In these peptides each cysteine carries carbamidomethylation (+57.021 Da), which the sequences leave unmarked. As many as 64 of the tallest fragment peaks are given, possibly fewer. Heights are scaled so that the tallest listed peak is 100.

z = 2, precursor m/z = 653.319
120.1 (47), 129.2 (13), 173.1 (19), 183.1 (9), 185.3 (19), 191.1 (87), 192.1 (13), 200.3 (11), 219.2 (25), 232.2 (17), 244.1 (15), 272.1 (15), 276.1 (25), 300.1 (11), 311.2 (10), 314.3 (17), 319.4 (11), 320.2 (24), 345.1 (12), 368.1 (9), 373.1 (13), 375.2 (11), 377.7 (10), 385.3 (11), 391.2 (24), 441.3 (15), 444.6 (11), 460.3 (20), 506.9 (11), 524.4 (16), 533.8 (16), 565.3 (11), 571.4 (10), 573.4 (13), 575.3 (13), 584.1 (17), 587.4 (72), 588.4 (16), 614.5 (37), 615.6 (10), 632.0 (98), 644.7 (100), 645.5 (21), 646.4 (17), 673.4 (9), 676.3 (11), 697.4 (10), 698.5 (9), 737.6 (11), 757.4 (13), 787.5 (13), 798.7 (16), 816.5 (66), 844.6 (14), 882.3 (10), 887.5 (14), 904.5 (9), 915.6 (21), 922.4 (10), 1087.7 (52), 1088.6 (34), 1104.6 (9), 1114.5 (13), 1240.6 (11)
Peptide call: AFGDVTQPDLDK
Certainty: 0.99
Formula: C57H88N14O21
Monoisotopic mass: 1304.6248 Da
Cleavages seen: 5 of 11
Protein's organism: Methylorubrum extorquens
Precursor neutral mass: 1304.623 Da
Order not shown by the fragments: A1-F2, T6-Q7, P8-K12
Peak assignments:
587.4  y5
816.5  y7 +TQ
915.6  y8 +V
1087.7  y10 +GD
219.2  b2 +AF
276.1  b3 +G
391.2  b4 +D
129.2  y1-H2O
697.4  y6-H2O
573.4  b6-H2O
191.1  a2
644.7  parent-H2O++
120.1  Imm-F
588.4  y5 M+1
1088.6  y10 M+1

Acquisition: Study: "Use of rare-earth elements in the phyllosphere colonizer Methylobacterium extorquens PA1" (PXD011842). In terms of species, the sample is from Methylorubrum extorquens PA1. The sample: strain: PA1; material: bacterial cells. Proteolytic enzyme: trypsin. For these measurements the instrument was Orbitrap Fusion and fragmentation was done by HCD. Fragment tolerance: 0.5 m/z.